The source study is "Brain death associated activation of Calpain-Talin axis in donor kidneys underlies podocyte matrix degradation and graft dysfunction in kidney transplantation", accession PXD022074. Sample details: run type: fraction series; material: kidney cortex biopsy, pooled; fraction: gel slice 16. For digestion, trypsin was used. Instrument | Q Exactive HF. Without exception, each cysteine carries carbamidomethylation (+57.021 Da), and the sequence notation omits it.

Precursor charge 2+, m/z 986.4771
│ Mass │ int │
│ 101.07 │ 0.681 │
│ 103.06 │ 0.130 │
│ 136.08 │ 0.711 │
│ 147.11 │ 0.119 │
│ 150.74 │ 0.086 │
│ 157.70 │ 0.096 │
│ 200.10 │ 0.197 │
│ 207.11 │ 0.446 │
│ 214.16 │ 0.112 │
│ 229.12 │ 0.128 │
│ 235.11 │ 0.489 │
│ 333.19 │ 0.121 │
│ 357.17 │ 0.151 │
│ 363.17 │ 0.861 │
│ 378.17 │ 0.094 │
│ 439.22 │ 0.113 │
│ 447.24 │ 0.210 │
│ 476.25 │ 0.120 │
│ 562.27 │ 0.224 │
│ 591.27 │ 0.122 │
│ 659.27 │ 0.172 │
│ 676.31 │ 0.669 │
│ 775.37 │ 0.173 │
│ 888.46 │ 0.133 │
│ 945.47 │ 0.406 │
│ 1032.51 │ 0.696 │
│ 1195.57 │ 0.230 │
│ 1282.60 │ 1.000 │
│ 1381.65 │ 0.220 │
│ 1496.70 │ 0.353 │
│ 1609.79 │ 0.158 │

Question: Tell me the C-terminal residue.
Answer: K (lysine).

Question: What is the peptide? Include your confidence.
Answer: YAQLDVSYSGLVNDNWK
Confidence in the match: 99%

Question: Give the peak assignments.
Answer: y11 = 1282.60, b3 = 363.17, imm Y = 136.08, y9 = 1032.51, imm Q = 101.07, y5 = 676.31, b2 = 235.11, a2 = 207.11, y8 = 945.47, y13 = 1496.70, y10 = 1195.57, y4 = 562.27, y12 = 1381.65, y3 = 447.24, int AQ = 200.10, y6 = 775.37, y5-NH3 = 659.27, y14 = 1609.79, int QLD = 357.17, y7 = 888.46, int LD = 229.12, b5 = 591.27, y2 = 333.19, b4 = 476.25, y1 = 147.11

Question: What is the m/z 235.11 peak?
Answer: m/z 235.11: b2, the first 2 residues (YA), charge 1+.

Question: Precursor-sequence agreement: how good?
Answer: Calc. m/z 986.4760, error +1.1 ppm.

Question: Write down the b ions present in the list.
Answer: b2, b3, b4 and b5.